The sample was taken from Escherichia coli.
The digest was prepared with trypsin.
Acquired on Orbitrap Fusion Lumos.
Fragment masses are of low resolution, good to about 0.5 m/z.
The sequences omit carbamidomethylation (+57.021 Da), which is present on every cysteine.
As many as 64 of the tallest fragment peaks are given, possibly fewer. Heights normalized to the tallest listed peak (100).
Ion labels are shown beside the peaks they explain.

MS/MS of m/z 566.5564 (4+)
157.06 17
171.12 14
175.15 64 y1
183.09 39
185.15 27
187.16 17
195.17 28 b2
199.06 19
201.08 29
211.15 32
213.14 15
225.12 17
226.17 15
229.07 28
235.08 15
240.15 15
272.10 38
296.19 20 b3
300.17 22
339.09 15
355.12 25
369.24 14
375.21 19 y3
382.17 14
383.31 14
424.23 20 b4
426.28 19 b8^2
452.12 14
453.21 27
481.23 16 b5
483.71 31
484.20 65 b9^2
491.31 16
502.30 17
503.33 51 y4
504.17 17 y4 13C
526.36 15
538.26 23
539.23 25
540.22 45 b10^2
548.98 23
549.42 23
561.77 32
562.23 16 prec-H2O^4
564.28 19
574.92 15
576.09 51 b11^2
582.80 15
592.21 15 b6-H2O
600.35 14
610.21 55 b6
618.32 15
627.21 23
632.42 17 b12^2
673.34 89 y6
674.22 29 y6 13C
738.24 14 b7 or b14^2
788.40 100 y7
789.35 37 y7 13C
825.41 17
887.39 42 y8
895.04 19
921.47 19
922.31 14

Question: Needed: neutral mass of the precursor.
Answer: The expression (m/z − 1.00728) × 4 evaluates to 2262.196 Da.

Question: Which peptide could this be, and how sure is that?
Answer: HGTQGEKLDLALLVDGLQAER, very strong

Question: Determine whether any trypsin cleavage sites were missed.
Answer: The chain stayed uncut after K7, which makes 1.

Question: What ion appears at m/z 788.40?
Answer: It is y7 at m/z 788.40: the last 7 residues (DGLQAER), charge 1+.

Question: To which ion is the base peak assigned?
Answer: m/z 788.40 corresponds to y7, i.e. the last 7 residues (DGLQAER), charge 1+.